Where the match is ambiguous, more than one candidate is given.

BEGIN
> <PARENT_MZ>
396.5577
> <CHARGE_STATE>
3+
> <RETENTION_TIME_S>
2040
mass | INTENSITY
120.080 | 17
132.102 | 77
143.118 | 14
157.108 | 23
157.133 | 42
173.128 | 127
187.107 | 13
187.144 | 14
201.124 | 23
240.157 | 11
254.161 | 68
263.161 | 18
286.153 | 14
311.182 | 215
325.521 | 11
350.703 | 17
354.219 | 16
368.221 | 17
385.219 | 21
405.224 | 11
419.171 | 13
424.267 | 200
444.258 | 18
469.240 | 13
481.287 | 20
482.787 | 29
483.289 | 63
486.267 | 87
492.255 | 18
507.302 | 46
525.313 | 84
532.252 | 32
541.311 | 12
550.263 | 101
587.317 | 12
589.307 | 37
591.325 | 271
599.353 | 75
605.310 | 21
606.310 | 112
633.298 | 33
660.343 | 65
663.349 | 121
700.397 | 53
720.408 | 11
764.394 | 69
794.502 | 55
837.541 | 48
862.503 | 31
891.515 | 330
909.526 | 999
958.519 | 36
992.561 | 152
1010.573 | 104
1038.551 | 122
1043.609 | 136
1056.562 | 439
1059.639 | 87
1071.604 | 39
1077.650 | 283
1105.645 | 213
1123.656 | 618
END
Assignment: RPGLTIRDM[Oxidation]L, probability 0.99
Modifications: oxidation on M9
Chemical formula: C50H90N16O15S
Calculated monoisotopic mass: 1186.6492 Da
Error: +1.7 ppm
Bonds covered: 8 of 9
Organism: Homo sapiens
Residues the ladder does not order: R1-P2
Peaks accounted for: y1 at 132.102 | y4 at 550.263 | y5 at 663.349 | y6 at 764.394 | b2 at 254.161 | b3 at 311.182 | b4 at 424.267 | b5 at 525.313 | b5²⁺ at 263.161 | b7 at 794.502 | b8 at 909.526 | b9 at 1056.562 | y4-CH4SO at 486.267 | y4-H2O at 532.252 | y5-CH4SO at 599.353 | y6-CH4SO at 700.397 | b5-H2O at 507.302 | b8-H2O at 891.515 | b9-CH4SO at 992.561 | b9-H2O at 1038.551 | int. IRD at 385.219 | int. RDM[Oxidation] at 419.171

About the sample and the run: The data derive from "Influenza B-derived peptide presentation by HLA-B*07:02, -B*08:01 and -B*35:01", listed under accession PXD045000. The origin of the sample is Homo sapiens. Cryomilled cell lysis, HLA-I immunoaffinity purification with W6/32, acid elution, RP-HPLC fractionation pooled into 9 pools, iRT peptides spiked; DDA LC-MS/MS on Q Exactive Plus. Recorded for this sample: strain: C1R.B*07:02; material: B-lymphoblastoid cells; genotype: transfected with HLA-B*07:02; treatment: uninfected; extract: HLA class I peptides immunopurified with W6/32 antibody; fraction: pool 5. Peptides analyzed as is, no protease digest.